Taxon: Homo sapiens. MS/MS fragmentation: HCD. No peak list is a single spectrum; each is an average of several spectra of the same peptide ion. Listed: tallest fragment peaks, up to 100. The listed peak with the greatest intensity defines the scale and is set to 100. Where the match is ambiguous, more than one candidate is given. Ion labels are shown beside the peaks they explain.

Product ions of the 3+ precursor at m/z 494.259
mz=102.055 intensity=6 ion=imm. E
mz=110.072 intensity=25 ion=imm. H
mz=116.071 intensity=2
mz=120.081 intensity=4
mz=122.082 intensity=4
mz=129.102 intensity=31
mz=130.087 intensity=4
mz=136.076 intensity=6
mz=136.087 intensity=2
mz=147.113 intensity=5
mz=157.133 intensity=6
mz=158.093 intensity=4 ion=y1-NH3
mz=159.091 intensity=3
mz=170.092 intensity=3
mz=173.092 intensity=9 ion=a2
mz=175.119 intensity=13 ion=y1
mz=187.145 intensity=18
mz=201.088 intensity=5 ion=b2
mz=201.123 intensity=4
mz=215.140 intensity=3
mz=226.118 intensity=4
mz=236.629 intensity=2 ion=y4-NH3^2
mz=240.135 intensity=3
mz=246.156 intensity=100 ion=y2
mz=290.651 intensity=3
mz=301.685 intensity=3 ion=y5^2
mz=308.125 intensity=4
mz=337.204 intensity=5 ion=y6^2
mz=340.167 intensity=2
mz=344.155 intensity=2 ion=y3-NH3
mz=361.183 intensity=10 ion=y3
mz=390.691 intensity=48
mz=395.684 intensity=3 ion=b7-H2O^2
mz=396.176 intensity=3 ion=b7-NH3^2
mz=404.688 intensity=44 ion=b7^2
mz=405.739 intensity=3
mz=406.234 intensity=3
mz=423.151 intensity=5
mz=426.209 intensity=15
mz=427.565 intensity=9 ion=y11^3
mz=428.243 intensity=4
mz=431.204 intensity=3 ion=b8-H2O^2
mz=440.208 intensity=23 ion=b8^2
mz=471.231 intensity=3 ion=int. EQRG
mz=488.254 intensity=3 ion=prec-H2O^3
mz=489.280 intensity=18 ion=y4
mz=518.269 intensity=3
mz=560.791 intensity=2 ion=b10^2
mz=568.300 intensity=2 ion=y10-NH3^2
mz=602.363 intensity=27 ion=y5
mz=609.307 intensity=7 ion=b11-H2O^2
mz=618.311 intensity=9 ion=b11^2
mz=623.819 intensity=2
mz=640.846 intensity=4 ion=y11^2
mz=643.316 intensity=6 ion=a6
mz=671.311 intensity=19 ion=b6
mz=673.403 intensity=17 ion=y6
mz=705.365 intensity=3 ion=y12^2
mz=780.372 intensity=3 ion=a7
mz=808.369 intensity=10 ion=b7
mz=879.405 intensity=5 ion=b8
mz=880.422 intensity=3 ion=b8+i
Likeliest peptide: AEQRGEHALKDAR [99%]
Modifications: none | Matched intensity: 68% | Bonds covered: 9 of 12 | Order taken from the database: Q3-E6